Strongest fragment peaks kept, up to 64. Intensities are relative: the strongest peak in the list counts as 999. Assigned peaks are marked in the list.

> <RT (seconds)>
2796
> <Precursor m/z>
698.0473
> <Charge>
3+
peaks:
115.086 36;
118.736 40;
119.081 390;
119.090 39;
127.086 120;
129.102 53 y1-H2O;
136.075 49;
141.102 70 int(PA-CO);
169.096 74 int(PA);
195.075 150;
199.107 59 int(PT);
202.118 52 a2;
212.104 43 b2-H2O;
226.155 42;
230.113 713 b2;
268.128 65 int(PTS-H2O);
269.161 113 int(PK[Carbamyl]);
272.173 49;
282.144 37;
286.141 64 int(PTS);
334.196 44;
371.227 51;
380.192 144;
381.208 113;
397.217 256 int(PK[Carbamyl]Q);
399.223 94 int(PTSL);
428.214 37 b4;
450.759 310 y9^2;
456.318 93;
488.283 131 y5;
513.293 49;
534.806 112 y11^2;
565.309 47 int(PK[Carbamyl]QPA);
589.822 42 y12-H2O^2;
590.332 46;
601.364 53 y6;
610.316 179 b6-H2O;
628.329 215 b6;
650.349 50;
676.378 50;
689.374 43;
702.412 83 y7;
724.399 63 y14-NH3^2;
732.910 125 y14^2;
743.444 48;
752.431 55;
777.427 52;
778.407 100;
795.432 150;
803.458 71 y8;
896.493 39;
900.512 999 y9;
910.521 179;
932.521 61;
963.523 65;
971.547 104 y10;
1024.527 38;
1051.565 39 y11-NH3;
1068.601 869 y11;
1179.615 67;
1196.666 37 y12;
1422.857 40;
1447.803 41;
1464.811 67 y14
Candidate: TQPTSLPK[Carbamyl]QPAPTTIGGLNK (confidence 0.90)
Formula: C91H154N26O30
Precursor error: -5.9 ppm
Matched intensity: 67%
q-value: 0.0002
Measured neutral mass: 2091.120 Da
Order not shown by the fragments: T1-Q2, P3-T4, S5-L6, P7-K8, G16-K20

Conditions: The sample is from Homo sapiens. Proteins were digested with trypsin. Instrument and fragmentation method: Orbitrap Exploris 480, HCD.